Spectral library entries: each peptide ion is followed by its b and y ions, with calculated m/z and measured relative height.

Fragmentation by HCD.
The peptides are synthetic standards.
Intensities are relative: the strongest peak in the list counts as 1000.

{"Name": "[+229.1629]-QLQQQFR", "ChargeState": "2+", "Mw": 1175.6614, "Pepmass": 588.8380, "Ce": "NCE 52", "peak_mz": [175.119, 322.187, 358.229, 450.246, 471.313, 599.371, 727.430], "h": [450, 40, 1000, 20, 310, 120, 10], "assignment": ["y1", "y2", "b1", "y3", "b2", "b3", "b4"]}

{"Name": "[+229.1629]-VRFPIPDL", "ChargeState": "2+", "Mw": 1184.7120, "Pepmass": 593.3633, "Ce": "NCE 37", "peak_mz": [247.129, 329.239, 344.182, 365.234, 421.776, 457.266, 470.303, 485.340, 527.816, 554.318, 632.408, 701.387, 729.461, 842.545, 857.488, 1054.625], "h": [100, 60, 620, 240, 370, 20, 160, 110, 1000, 20, 60, 20, 70, 490, 70, 30], "assignment": ["y2", "b1", "y3", "b4(2+)", "b5(2+)", "y4", "b6(2+)", "b2", "b7(2+)", "y5", "b3", "y6", "b4", "b5", "y7", "b7"]}

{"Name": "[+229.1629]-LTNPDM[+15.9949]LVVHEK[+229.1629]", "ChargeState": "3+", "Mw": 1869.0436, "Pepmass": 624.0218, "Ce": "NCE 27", "peak_mz": [321.692, 371.226, 376.276, 505.318, 550.820, 558.345, 642.377, 741.446, 770.425], "h": [800, 600, 400, 600, 400, 200, 1000, 600, 200], "assignment": ["y3(2+)", "y4(2+)", "y1", "y2", "y7(2+)", "b3", "y3", "y4", "b5"]}

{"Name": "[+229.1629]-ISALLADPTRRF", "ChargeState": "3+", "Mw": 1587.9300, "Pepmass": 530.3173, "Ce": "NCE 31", "peak_mz": [338.698, 343.254, 396.212, 501.323, 614.407, 623.849, 634.382, 676.389, 727.492, 798.529, 913.556], "h": [1000, 20, 10, 40, 100, 20, 10, 10, 30, 10, 250], "assignment": ["y5(2+)", "b1", "y6(2+)", "b3", "b4", "y11(2+)", "b10(2+)", "y5", "b5", "b6", "b7"]}

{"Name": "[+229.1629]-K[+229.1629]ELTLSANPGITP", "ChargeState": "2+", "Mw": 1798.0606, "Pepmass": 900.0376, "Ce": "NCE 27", "peak_mz": [116.071, 217.118, 484.277, 565.863, 587.428, 598.320, 601.381, 658.403, 706.929, 716.471, 735.440, 791.982, 829.555, 842.506, 930.602, 1043.687, 1130.719, 1201.756, 1315.799, 1469.873, 1582.957], "h": [30, 140, 300, 20, 10, 20, 60, 560, 50, 10, 850, 1000, 10, 970, 10, 30, 20, 60, 270, 10, 30], "assignment": ["y1", "y2", "y5", "b6(2+)", "b1", "y6", "b7(2+)", "b8(2+)", "b9(2+)", "b2", "b10(2+)", "b11(2+)", "b3", "b12(2+)", "b4", "b5", "b6", "b7", "b8", "b10", "b11"]}

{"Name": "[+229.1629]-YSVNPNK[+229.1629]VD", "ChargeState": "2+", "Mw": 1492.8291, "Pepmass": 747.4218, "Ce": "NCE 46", "peak_mz": [393.234, 480.266, 579.334, 590.371, 631.369, 693.377, 704.414, 790.430, 801.467, 904.473, 915.510], "h": [690, 1000, 320, 150, 30, 550, 80, 40, 340, 80, 70], "assignment": ["b1", "b2", "b3", "y3", "b7(2+)", "b4", "y4", "b5", "y5", "b6", "y6"]}